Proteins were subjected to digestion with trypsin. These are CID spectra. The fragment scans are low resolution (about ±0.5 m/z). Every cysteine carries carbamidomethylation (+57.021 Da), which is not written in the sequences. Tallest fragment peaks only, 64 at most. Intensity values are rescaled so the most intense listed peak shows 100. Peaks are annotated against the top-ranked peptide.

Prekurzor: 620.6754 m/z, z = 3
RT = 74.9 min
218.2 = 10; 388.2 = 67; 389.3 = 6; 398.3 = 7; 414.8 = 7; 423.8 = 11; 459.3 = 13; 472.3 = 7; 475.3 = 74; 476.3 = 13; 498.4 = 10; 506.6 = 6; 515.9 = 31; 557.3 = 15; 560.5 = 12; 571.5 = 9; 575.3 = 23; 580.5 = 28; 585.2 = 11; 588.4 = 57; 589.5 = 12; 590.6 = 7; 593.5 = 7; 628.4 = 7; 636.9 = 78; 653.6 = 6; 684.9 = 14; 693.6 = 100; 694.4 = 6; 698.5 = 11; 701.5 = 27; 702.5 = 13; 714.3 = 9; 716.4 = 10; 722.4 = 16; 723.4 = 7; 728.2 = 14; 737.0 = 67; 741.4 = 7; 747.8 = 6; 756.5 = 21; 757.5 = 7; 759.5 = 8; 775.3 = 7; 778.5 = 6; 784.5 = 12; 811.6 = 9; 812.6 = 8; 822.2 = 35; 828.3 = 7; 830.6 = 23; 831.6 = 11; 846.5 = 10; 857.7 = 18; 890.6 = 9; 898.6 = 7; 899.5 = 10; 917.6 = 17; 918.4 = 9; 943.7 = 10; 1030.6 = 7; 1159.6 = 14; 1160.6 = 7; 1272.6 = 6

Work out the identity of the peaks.
mz,ion
218.2,y2
388.2,y4
475.3,y5
588.4,y6
701.5,y7
830.6,y8
943.7,y9
472.3,y9²⁺
575.3,b5
775.3,b7
846.5,b8
423.8,b8²⁺
917.6,b9
459.3,b9²⁺
1030.6,b10
515.9,b10²⁺
1159.6,b11
580.5,b11²⁺
1272.6,b12
636.9,b12²⁺
693.6,b13²⁺
737.0,b14²⁺
822.2,b16²⁺
557.3,b5-H2O
828.3,b8-H2O
571.5,b11-H2O²⁺
728.2,b14-H2O²⁺
756.5,b15-H2O²⁺
857.7,b17²⁺ or y17-H2O²⁺
389.3,y4 13C
476.3,y5 13C
589.5,y6 13C
702.5,y7 13C
831.6,y8 13C
918.4,b9 13C
1160.6,b11 13C

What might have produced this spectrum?
QDMSISLAALELLSGLAK
ID confidence: 99%

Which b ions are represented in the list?
b5, b7, b8, b9, b10, b11, b12, b13, b14 and b16.

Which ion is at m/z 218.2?
What appears at m/z 218.2 is y2, namely the last 2 residues (AK), charge 1+.